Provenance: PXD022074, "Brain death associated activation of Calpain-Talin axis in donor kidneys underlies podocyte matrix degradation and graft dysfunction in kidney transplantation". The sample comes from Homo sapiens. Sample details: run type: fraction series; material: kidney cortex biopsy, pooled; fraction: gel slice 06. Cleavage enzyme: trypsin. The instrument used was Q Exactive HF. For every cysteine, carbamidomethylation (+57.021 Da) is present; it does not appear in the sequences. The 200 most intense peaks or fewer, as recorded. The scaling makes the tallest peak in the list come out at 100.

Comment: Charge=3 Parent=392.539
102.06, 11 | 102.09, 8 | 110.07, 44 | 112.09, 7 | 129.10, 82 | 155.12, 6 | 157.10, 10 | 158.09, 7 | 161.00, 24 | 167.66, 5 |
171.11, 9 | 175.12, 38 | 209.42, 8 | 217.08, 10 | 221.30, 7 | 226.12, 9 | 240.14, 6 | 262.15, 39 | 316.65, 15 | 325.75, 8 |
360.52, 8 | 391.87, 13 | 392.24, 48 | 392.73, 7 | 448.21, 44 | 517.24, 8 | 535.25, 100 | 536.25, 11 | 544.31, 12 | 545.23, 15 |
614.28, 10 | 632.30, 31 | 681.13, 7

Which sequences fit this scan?
KKSEAPSGESR
Confidence in the match: 99%

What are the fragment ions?
ion	m/z
imm. E	102.06
imm. R-NH3	112.09
b2^2+	129.10
y1-NH3	158.09
y1	175.12
int SE	217.08
y2	262.15
y6^2+	316.65
y4	448.21
y5-H2O	517.24
y5	535.25
y5 iso1	536.25
b5	544.31
y6	632.30